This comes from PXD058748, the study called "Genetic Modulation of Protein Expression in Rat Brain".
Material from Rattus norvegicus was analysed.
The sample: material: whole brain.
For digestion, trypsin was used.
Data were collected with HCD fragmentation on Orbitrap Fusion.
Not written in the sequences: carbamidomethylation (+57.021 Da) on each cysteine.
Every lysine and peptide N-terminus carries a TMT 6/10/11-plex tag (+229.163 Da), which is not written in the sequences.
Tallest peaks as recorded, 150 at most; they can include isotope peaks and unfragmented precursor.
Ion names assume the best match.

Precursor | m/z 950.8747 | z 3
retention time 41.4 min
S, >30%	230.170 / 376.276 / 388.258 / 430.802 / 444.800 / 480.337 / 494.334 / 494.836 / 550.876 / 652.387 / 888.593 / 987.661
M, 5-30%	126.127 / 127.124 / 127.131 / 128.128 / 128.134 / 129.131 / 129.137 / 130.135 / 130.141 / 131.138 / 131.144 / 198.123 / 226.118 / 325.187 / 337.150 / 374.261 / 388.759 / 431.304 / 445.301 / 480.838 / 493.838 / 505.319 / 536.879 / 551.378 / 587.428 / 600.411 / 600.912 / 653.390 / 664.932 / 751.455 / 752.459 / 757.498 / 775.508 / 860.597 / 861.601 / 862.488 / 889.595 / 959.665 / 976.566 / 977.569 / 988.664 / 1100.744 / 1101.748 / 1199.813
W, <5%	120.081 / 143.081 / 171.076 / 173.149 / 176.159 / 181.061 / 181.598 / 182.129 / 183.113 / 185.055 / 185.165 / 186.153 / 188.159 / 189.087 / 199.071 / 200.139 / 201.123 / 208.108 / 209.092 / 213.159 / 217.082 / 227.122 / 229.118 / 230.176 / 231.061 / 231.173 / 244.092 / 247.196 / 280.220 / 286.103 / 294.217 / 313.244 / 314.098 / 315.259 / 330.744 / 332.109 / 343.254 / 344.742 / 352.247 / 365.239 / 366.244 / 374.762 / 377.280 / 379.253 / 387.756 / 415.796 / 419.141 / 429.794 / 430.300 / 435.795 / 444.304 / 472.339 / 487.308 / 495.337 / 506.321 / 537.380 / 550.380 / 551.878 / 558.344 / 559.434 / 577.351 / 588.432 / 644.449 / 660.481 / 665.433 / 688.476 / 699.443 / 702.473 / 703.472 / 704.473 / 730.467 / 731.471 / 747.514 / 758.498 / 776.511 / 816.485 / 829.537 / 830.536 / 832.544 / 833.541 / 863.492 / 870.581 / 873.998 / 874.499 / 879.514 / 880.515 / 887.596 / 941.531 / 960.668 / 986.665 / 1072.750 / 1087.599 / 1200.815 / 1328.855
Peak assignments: b5^2+ = 494.334, b4^2+ = 444.800, tag ion = 230.170, b6^2+ = 550.876, b3^2+ = 388.258, y3 = 652.387, b5^2+ isotope = 494.836, b5 = 987.661, y1 = 376.276, b4 = 888.593, reporter = 130.135, reporter = 128.128, reporter = 131.138, reporter = 128.134, int. QP = 226.118, reporter = 129.131, b4^2+ isotope = 445.301, reporter = 127.124, reporter = 130.141, y2 = 505.319, reporter = 127.131, reporter = 126.127, reporter = 131.144, reporter = 129.137, y6 = 976.566, b6^2+ isotope = 551.378, y4 = 751.455, a4 = 860.597, b6 = 1100.744, b3 = 775.508, b7^2+ = 600.411, b1 = 587.428, a5 = 959.665, b3^2+ isotope = 388.759, b5 isotope = 988.664, y3 isotope = 653.390, b4 isotope = 889.595, int. PQV = 325.187, b8^2+ = 664.932, y6 isotope = 977.569, b7^2+ isotope = 600.912, y4 isotope = 752.459, b3-H2O = 757.498, a4 isotope = 861.601, int. QP-CO = 198.123, y5-NH3 = 862.488, b6 isotope = 1101.748, b7 = 1199.813, a3 = 747.514, y5 = 879.514, b2 = 688.476, b2^2+ = 344.742, a1 = 559.434, int. TS-H2O = 171.076, b8^2+ isotope = 665.433, b3 isotope = 776.511, int. LV-CO = 185.165, y7-NH3 = 1087.599, y1 isotope = 377.280, y2 isotope = 506.321, immonium F = 120.081, a5 isotope = 960.668, a6 = 1072.750, b4-H2O = 870.581, int. TS = 189.087, int. SL-H2O = 183.113, b8 = 1328.855, a2 = 660.481, int. ES = 217.082, b9-H2O^2+ = 699.443, y2-H2O = 487.308, int. VE = 229.118, int. TDD = 332.109, b5^2+ 2nd isotope = 495.337, b4-H2O^2+ = 435.795, int. LV = 213.159, b7 isotope = 1200.815, tag ion isotope = 231.173, int. ES-H2O = 199.071, int. SL = 201.123, b12^2+ = 873.998, int. DD = 231.061, b3-H2O^2+ = 379.253, b1^2+ = 294.217, b6^2+ 2nd isotope = 551.878, int. QP isotope = 227.122, b3-H2O isotope = 758.498, y5-NH3 isotope = 863.492, b1 isotope = 588.432, int. STDD = 419.141, b11^2+ = 816.485, int. DQ = 244.092, b12^2+ isotope = 874.499, y5 isotope = 880.515, int. TDD-H2O = 314.098
Possible identities:
- KTSLVIVESTDDQPQVFEK, confident
Modifications: only the fixed ones; Calculated monoisotopic mass: 2849.5995 Da; Cleavages seen: 16 of 18; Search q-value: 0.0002; Residues the ladder does not order: S9-D11